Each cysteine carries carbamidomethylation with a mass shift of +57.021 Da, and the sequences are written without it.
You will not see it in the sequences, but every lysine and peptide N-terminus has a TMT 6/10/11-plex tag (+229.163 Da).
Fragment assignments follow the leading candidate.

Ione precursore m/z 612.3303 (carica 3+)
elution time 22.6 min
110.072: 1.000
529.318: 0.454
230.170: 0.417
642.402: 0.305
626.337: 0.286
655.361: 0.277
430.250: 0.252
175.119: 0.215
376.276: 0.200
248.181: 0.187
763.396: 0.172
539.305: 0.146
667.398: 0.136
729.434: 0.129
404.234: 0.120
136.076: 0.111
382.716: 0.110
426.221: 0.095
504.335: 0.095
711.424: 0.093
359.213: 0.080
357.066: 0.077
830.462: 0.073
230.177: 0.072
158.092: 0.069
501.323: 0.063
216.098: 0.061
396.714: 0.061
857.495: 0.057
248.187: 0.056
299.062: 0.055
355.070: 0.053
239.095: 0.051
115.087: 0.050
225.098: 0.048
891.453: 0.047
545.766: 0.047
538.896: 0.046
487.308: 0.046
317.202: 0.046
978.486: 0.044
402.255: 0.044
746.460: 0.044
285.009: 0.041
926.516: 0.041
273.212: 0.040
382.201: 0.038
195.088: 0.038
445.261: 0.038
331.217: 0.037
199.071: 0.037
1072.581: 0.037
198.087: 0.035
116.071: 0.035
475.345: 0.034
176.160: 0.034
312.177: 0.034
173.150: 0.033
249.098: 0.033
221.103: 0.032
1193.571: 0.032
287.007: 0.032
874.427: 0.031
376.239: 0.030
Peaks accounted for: 175.119 (y(1)), 312.177 (y(2)), 426.221 (y(4)), 539.305 (y(5)), 626.337 (y(6)), 763.396 (y(7)), 382.201 (y(7) 2+), 891.453 (y(8)), 978.486 (y(9)), 1193.571 (y(11)), 359.213 (b(1)), 430.250 (b(2)), 529.318 (b(3)), 642.402 (b(4)), 729.434 (b(5)), 857.495 (b(6)), 1072.581 (b(8)), 158.092 (y(1)-NH3), 874.427 (y(8)-NH3), 711.424 (b(5)-H2O), 926.516 (b(7)-H2O), 331.217 (a(1)), 402.255 (a(2)), 501.323 (a(3)), 195.088 (internal GH), 198.087 (internal SQ-H2O), 216.098 (internal SQ), 225.098 (internal HS), 110.072 (imm H), 230.170 (tag ion)
What it could be:
- EAVLSQSQHSLGGHR, almost certain
Modifications: only the fixed ones | Formula: C74[13C]4H128N25[15N]O25 | Calculated monoisotopic mass: 1833.9648 Da | Precursor mass error: +2.3 ppm | Explained intensity: 64% | Bond coverage: 13 of 14 | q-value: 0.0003 | Protein match: Speckle targeted PIP5K1A-regulated poly(A) polymerase (TUT1, Q9H6E5) | Location: 106-120 | Measured neutral mass: 1833.969 Da | Order not shown by the fragments: none

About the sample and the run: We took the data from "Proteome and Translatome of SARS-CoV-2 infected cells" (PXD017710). The biological material was derived from Homo sapiens. Experimental condition: run type: fraction series; material: cells; fraction: 8. The protease used was trypsin. The mass spectrometer used was Q Exactive HF, with HCD as the fragmentation method.